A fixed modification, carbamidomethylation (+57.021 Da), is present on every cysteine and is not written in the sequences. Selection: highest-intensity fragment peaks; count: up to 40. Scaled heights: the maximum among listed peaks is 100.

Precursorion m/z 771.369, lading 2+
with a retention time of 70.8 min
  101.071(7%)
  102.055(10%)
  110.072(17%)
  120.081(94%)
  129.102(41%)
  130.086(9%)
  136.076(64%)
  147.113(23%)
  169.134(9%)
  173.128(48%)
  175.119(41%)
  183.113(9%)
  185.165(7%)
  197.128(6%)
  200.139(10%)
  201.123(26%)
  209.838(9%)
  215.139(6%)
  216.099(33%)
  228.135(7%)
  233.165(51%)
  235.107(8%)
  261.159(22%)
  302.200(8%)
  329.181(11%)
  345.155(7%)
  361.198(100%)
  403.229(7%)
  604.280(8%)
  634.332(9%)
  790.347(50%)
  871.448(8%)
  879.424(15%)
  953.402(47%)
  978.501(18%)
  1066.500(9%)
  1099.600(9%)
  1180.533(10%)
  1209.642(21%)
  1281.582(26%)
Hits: {"IFTNLYGEQDWR": 0.99}
Molecular formula: C71H100N18O21 | Explained intensity: 65% | Bond coverage: 8 of 11 | Taxon: Phaeodactylum tricornutum | Residues whose order the peaks leave open: I1-F2, N4-L5, G7-E8
Annotation:
  101.071(7%) [Q immonium]
  102.055(10%) [E immonium]
  110.072(17%) [unassigned]
  120.081(94%) [F immonium]
  129.102(41%) [unassigned]
  130.086(9%) [unassigned]
  136.076(64%) [Y immonium]
  147.113(23%) [unassigned]
  169.134(9%) [unassigned]
  173.128(48%) [unassigned]
  175.119(41%) [y1]
  183.113(9%) [unassigned]
  185.165(7%) [unassigned]
  197.128(6%) [unassigned]
  200.139(10%) [int. NL-CO]
  201.123(26%) [unassigned]
  209.838(9%) [unassigned]
  215.139(6%) [unassigned]
  216.099(33%) [int. TN]
  228.135(7%) [int. NL]
  233.165(51%) [a2]
  235.107(8%) [unassigned]
  261.159(22%) [b2]
  302.200(8%) [unassigned]
  329.181(11%) [int. TNL]
  345.155(7%) [unassigned]
  361.198(100%) [y2]
  403.229(7%) [unassigned]
  604.280(8%) [y4]
  634.332(9%) [unassigned]
  790.347(50%) [y6]
  871.448(8%) [unassigned]
  879.424(15%) [unassigned]
  953.402(47%) [y7]
  978.501(18%) [unassigned]
  1066.500(9%) [b9]
  1099.600(9%) [unassigned]
  1180.533(10%) [y9]
  1209.642(21%) [unassigned]
  1281.582(26%) [y10]

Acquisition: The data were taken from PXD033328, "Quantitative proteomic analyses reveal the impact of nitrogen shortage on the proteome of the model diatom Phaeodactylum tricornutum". This one is from Phaeodactylum tricornutum. The study provides a reference proteome of the model diatom Phaeodactylum tricornutum under nitrogen shortage. Cells were grown for 7 days in triplicate flasks in nitrogen-rich (10N10P) or nitrate-free (00N10P) artificial seawater medium, and proteomes were compared by label-free quantitative proteomics. Recorded for this sample: strain: Pt1 CCMP2561; material: cells; time: 7 days. Proteolytic enzyme: trypsin. The instrument was Q Exactive HF, and the fragmentation method was HCD.